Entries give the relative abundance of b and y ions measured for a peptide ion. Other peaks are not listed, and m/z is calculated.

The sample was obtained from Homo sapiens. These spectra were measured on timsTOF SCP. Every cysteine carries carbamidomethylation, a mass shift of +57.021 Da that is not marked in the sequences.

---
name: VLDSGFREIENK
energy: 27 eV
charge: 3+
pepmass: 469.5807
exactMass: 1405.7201
mz: [261.156, 328.187, 388.208, 390.198, 415.219, 468.251, 496.762, 503.282, 509.272, 540.278, 597.791, 632.325, 654.333, 775.410, 788.426, 992.516, 1079.548, 1194.575]
intensity: [17, 14, 20, 24, 16, 16, 28, 15, 21, 42, 100, 4, 64, 9, 14, 9, 14, 11]
ann: ["y2", "b3", "b7 2+", "y3", "b4", "y7 2+", "y8 2+", "y4", "b9 2+", "y9 2+", "y10 2+", "y5", "y11 2+", "b7", "y6", "y8", "y9", "y10"]

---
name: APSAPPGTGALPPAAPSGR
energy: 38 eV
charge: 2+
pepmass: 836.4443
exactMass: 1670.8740
mz: [416.225, 424.219, 521.272, 578.293, 679.341, 736.362, 752.405, 865.489, 920.484, 993.548, 1248.670]
intensity: [90, 99, 31, 79, 72, 42, 100, 39, 7, 74, 25]
ann: ["y4", "b5", "b6", "b7", "b8", "b9", "y8", "y9", "b11", "y11", "y14"]

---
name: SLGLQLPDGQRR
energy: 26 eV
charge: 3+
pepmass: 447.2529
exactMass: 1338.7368
mz: [258.145, 364.694, 421.236, 459.279, 485.265, 499.287, 516.300, 570.318, 728.380, 841.464]
intensity: [58, 68, 40, 75, 100, 59, 63, 69, 81, 55]
ann: ["b3", "y6 2+", "y7 2+", "y3", "y8 2+", "b5", "y4", "y10 2+", "y6", "y7"]

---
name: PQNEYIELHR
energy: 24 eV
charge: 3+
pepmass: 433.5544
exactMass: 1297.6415
mz: [226.119, 312.178, 334.198, 340.162, 415.730, 425.262, 469.204, 480.251, 537.272, 554.305, 632.267, 667.389, 745.352, 830.452, 874.394, 959.495]
intensity: [19, 25, 40, 19, 44, 17, 71, 25, 20, 100, 61, 19, 28, 36, 17, 8]
ann: ["b2", "y2", "y5 2+", "b3", "y6 2+", "y3", "b4", "y7 2+", "y8 2+", "y4", "b5", "y5", "b6", "y6", "b7", "y7"]

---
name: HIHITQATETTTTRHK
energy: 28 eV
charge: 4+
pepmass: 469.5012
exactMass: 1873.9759
mz: [251.150, 301.674, 388.209, 501.293, 537.781, 566.791, 573.299, 642.368, 743.416, 844.464, 973.506]
intensity: [40, 56, 14, 13, 100, 51, 52, 58, 51, 25, 51]
ann: ["b2", "b5 2+", "b3", "b4", "y9 2+", "b10 2+", "y10 2+", "y5", "y6", "y7", "y8"]